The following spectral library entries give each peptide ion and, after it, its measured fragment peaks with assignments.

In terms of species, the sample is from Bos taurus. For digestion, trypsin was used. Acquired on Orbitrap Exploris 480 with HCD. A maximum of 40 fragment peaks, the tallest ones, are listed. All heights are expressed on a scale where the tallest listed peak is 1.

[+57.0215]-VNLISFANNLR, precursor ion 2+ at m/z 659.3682
<peaks>
mz: 110.071 | height: 0.27
mz: 120.081 | height: 0.27 | ann: Imm-F
mz: 129.102 | height: 0.83 | ann: a1
mz: 136.076 | height: 0.26
mz: 138.055 | height: 0.08
mz: 147.113 | height: 0.08
mz: 157.133 | height: 1.00
mz: 175.119 | height: 0.15 | ann: y1
mz: 184.108 | height: 0.20
mz: 185.128 | height: 0.33
mz: 197.129 | height: 0.07
mz: 200.140 | height: 0.08 | ann: NL-CO internal
mz: 201.124 | height: 0.06 | ann: IS internal
mz: 217.133 | height: 0.08
mz: 226.119 | height: 0.16
mz: 228.134 | height: 0.09 | ann: NL internal
mz: 230.077 | height: 0.11
mz: 245.128 | height: 0.10
mz: 271.140 | height: 0.64 | ann: b2
mz: 278.113 | height: 0.09
mz: 299.172 | height: 0.06
mz: 319.140 | height: 0.33
mz: 339.203 | height: 0.08
mz: 384.224 | height: 0.21 | ann: b3
mz: 432.224 | height: 0.12
mz: 452.288 | height: 0.07
mz: 452.732 | height: 0.16
mz: 473.240 | height: 0.19
mz: 547.249 | height: 0.14
mz: 586.322 | height: 0.09
mz: 695.389 | height: 0.06
mz: 723.383 | height: 0.12
mz: 734.396 | height: 0.11 | ann: y6
mz: 807.406 | height: 0.10
mz: 821.426 | height: 0.74 | ann: y7
mz: 904.457 | height: 0.34
mz: 934.511 | height: 0.49 | ann: y8
mz: 1047.597 | height: 0.32 | ann: y9
mz: 1133.524 | height: 0.10
mz: 1161.642 | height: 0.17 | ann: y10
</peaks>
Conf.: 85%

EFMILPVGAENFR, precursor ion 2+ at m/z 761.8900
<peaks>
mz: 110.071 | height: 0.02
mz: 120.081 | height: 0.05 | ann: Imm-F
mz: 136.076 | height: 0.02
mz: 138.055 | height: 0.02
mz: 169.133 | height: 0.03 | ann: PV-CO internal
mz: 175.119 | height: 0.03 | ann: y1
mz: 197.128 | height: 0.02 | ann: PV internal
mz: 217.137 | height: 0.05 | ann: MI-CO internal
mz: 227.175 | height: 0.02 | ann: IL internal
mz: 231.113 | height: 0.02
mz: 243.133 | height: 0.03
mz: 245.132 | height: 0.03 | ann: MI internal
mz: 249.123 | height: 0.14 | ann: a2
mz: 259.108 | height: 0.05 | ann: b2-H2O
mz: 263.139 | height: 0.02
mz: 277.118 | height: 0.31 | ann: b2
mz: 279.116 | height: 0.02 | ann: FM internal
mz: 284.197 | height: 0.03
mz: 314.150 | height: 0.02
mz: 390.148 | height: 0.10 | ann: b3-H2O
mz: 390.201 | height: 0.05
mz: 392.200 | height: 0.02 | ann: FMI internal
mz: 408.159 | height: 0.22 | ann: b3
mz: 436.229 | height: 0.03 | ann: y3
mz: 445.229 | height: 0.04 | ann: y8 2+
mz: 475.237 | height: 0.02
mz: 476.218 | height: 0.02
mz: 493.248 | height: 0.04 | ann: a4
mz: 503.232 | height: 0.02 | ann: b4-H2O
mz: 521.243 | height: 0.05 | ann: b4
mz: 543.245 | height: 0.03
mz: 636.309 | height: 0.02 | ann: y5
mz: 693.332 | height: 0.09 | ann: y6
mz: 792.401 | height: 0.04 | ann: y7
mz: 871.444 | height: 0.02 | ann: y8-H2O
mz: 872.427 | height: 0.05 | ann: y8-NH3
mz: 889.452 | height: 1.00 | ann: y8
mz: 1002.537 | height: 0.29 | ann: y9
mz: 1115.622 | height: 0.09 | ann: y10
mz: 1246.663 | height: 0.05 | ann: y11
</peaks>
Conf.: 99%

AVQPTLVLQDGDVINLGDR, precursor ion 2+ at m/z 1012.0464
<peaks>
mz: 120.081 | height: 0.13
mz: 126.055 | height: 0.26
mz: 138.055 | height: 0.54
mz: 143.118 | height: 0.33 | ann: a2
mz: 168.065 | height: 0.18
mz: 171.113 | height: 0.32 | ann: b2
mz: 175.119 | height: 0.21 | ann: y1
mz: 181.097 | height: 0.11 | ann: PT-H2O internal
mz: 186.076 | height: 0.16
mz: 199.108 | height: 0.13 | ann: PT internal
mz: 204.087 | height: 0.35
mz: 217.118 | height: 0.21
mz: 294.181 | height: 0.19 | ann: PTL-H2O internal
mz: 299.171 | height: 0.27 | ann: b3
mz: 312.191 | height: 0.22 | ann: PTL internal
mz: 347.168 | height: 0.12 | ann: y3
mz: 383.266 | height: 0.13
mz: 395.229 | height: 0.09
mz: 411.260 | height: 0.25 | ann: PTLV internal
mz: 423.224 | height: 0.10
mz: 522.292 | height: 0.14
mz: 524.345 | height: 0.09 | ann: PTLVL internal
mz: 574.295 | height: 0.22 | ann: y5
mz: 592.346 | height: 0.09 | ann: b6-H2O
mz: 610.357 | height: 0.10 | ann: b6
mz: 687.378 | height: 0.13 | ann: y6
mz: 786.447 | height: 0.26 | ann: y7
mz: 862.964 | height: 0.09 | ann: y16 2+
mz: 917.985 | height: 0.19 | ann: y17-H2O 2+
mz: 918.488 | height: 0.29 | ann: y17-H2O 2+ iso1
mz: 958.495 | height: 0.54 | ann: y9
mz: 1073.522 | height: 0.38 | ann: y10
mz: 1183.572 | height: 0.08 | ann: y11-H2O
mz: 1184.559 | height: 0.20 | ann: y11-NH3
mz: 1201.583 | height: 0.49 | ann: y11
mz: 1314.666 | height: 1.00 | ann: y12
mz: 1413.734 | height: 0.52 | ann: y13
mz: 1526.823 | height: 0.12 | ann: y14
mz: 1627.874 | height: 0.11 | ann: y15
mz: 1724.918 | height: 0.48 | ann: y16
</peaks>
Conf.: 99%